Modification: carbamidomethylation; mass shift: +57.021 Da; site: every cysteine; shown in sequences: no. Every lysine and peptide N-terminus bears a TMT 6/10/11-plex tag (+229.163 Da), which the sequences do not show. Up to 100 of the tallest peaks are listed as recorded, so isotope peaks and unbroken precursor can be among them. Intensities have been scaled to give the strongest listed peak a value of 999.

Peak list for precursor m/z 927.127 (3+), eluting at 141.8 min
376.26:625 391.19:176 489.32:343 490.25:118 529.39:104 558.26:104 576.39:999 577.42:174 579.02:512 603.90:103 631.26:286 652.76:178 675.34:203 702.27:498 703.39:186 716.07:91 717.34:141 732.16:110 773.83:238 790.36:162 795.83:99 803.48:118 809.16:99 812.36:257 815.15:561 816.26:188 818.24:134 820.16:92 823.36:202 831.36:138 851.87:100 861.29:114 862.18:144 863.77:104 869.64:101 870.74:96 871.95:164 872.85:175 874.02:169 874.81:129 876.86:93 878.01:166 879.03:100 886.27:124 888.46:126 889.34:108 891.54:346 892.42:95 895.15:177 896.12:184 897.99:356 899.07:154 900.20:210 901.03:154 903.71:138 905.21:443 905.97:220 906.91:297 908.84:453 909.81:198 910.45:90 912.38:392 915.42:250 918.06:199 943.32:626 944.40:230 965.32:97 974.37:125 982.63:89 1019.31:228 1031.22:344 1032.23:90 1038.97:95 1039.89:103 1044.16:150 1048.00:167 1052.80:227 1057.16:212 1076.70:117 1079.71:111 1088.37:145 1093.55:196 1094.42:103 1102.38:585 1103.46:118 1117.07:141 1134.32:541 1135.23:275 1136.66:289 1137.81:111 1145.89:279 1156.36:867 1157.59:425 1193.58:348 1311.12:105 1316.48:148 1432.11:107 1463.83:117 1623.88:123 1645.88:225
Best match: CQLALQNVCDDVDNDDVSLK
Reliability: 99%
Not ruled out: -
Modifications: only the fixed ones; Theoretical neutral mass: 2778.3570 Da; Share of listed intensity explained: 47%; Backbone bonds with an ion: 15 of 19; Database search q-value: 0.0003; Protein: Alpha-ketoglutarate-dependent dioxygenase FTO (FTO, Q9C0B1); Location: 338-357; Precursor neutral mass: 2778.359 Da; Order taken from the database: C1-L3, N7-V8
Labelled peaks:
- 376.26: y1
- 489.32: y2
- 490.25: y2 isotope
- 558.26: y3-H2O
- 576.39: y3
- 577.42: y3 isotope
- 631.26: b3
- 675.34: y4
- 702.27: b4
- 703.39: b4 isotope
- 732.16: y11 2+
- 773.83: b11 2+
- 790.36: y5
- 812.36: y12 2+
- 815.15: b5
- 816.26: b5 isotope
- 823.36: b12 2+
- 871.95: b13-H2O 2+
- 905.21: y6
- 943.32: b6
- 944.40: b6 isotope
- 1019.31: y7
- 1052.80: b16 2+
- 1102.38: b17 2+
- 1134.32: y8
- 1135.23: y8 isotope
- 1145.89: b18 2+
- 1156.36: b8
- 1193.58: b19-H2O 2+
- 1316.48: b9

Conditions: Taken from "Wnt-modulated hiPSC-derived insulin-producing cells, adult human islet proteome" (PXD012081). The sample originates from Homo sapiens. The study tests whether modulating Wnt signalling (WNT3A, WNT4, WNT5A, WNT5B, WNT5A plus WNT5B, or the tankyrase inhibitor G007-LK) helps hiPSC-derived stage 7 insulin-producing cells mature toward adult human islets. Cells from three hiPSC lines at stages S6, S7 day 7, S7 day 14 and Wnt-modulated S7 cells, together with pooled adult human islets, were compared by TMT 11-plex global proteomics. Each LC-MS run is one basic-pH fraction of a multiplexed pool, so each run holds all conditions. Sample conditions: run type: fraction series; material: hiPSC-derived pancreatic endocrine cells and adult pancreatic islets (mixed in TMT pool); extract: basic pH reversed-phase peptide fraction. Peptides were generated by digestion with trypsin. Mass spectrometer Orbitrap Fusion, fragmentation CID. Fragment masses are of low resolution, good to about 0.5 m/z.